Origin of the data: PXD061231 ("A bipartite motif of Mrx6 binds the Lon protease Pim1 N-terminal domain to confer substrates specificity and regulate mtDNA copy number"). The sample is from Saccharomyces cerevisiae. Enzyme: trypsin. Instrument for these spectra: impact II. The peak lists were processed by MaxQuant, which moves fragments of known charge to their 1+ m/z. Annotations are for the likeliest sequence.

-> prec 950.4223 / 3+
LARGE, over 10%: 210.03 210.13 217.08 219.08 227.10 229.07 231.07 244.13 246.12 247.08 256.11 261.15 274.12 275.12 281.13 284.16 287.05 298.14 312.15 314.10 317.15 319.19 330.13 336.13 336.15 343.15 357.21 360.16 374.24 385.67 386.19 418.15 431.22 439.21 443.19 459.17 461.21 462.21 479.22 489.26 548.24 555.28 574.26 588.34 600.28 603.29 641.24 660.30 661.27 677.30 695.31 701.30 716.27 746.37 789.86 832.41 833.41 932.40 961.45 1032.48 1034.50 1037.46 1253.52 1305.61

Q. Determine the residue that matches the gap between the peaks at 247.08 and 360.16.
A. A residue mass of 113.08, that of leucine or isoleucine (L/I), matches the observed gap of 113.08.

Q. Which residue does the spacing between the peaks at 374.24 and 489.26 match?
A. The residue mass of aspartate (D) is 115.03, which matches the gap of 115.02.

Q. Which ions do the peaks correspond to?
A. [(261.15, "y2 +NK"), (374.24, "y3 +L"), (489.26, "y4 +D"), (588.34, "y5 +V"), (832.41, "y7 +ED"), (961.45, "y8 +E"), (1032.48, "y9 +A"), (1305.61, "y11 +SW"), (247.08, "b2 +MD"), (360.16, "b3 +L"), (461.21, "b4 +T"), (548.24, "b5 +S"), (695.31, "b6 +F"), (1037.46, "b9 +LND"), (1253.52, "b11 +DT"), (244.13, "y2-NH3"), (357.21, "y3-NH3"), (789.86, "y14-H2O 2+"), (229.07, "b2-H2O"), (443.19, "b4-H2O"), (677.30, "b6-H2O"), (219.08, "a2"), (217.08, "internal DT"), (330.13, "internal AEE"), (833.41, "y7 isotope")]

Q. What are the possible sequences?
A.
* MDLTSFLNDDTFGSSWAEEDVDLNK (prob. 99%)

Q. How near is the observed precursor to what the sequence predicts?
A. The mass error is +2.3 ppm, as the calculated m/z is 950.4201.